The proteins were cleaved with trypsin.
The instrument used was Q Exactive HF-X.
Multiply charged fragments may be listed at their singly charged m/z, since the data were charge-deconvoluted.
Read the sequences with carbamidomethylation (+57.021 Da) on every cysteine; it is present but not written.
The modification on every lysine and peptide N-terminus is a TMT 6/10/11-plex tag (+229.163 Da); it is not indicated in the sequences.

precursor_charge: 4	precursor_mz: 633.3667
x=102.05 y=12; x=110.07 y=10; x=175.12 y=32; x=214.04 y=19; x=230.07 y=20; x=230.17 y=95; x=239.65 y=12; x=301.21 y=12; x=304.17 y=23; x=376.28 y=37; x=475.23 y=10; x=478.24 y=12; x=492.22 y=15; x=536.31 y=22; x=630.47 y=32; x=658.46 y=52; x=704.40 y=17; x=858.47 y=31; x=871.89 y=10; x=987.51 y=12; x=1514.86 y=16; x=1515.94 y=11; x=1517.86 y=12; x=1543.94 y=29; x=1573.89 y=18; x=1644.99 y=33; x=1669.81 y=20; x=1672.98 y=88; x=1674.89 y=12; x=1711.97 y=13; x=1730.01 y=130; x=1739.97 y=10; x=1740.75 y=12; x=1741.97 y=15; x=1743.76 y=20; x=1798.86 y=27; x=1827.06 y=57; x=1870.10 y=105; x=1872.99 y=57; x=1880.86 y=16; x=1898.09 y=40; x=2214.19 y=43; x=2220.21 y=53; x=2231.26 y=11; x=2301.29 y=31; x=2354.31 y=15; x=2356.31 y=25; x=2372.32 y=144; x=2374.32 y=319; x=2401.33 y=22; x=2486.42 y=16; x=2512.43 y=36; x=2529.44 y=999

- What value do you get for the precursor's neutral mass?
  2529.438 Da = 4 × (m/z − 1.00728).

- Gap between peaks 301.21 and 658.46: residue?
  Delta = 357.25; match: lysine (K) with a TMT 6/10/11-plex tag (residue mass 357.26).

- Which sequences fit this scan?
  {"AKPTGSGKEEGPAPCK": "99%"}

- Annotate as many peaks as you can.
  immonium E = 102.05, intact tag = 230.17, b1 = 301.21, y1 = 376.28, y2 = 536.31, a2 = 630.47, b2 = 658.46, y4 = 704.40, y6 = 858.47, y7 = 987.51, a9 = 1515.94, b9 = 1543.94, a10 = 1644.99, b10 = 1672.98, y12 = 1674.89, b11 = 1730.01, b12 = 1827.06, a13 = 1870.10, y14 = 1872.99, b13 = 1898.09